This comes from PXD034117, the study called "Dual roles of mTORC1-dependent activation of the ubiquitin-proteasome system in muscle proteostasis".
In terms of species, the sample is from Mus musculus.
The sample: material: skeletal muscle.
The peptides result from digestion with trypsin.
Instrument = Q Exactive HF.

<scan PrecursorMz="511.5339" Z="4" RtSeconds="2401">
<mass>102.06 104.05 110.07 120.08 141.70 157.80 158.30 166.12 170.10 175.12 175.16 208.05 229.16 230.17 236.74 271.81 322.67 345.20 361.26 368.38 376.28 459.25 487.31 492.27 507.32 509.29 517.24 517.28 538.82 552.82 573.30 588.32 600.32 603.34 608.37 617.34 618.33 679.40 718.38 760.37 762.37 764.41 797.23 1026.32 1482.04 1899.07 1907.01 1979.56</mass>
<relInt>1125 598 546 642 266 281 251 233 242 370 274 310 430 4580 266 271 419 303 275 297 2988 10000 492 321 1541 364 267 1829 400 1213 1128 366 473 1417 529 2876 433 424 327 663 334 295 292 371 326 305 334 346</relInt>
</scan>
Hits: {"[+229.1629]-SAETEK[+229.1629]EMATMK[+229.1629]": "almost certain"}
Chemical formula: C78[13C]12H154N17[15N]3O28S2; Theoretical neutral mass: 2042.0996 Da; Error: +3.3 ppm; Order not fixed by the main ion series: S1-E3, E5-K6
Annotation: 376.28 is y(1) | 507.32 is y(2) | 608.37 is y(3) | 679.40 is y(4) | 517.28 is b(3) | 618.33 is b(4) | 552.82 is b(6)(2+) | 617.34 is b(7)(2+) | 718.38 is b(9)(2+) | 600.32 is b(4)-H2O | 102.06 is imm(E) | 104.05 is imm(M) | 230.17 is intact tag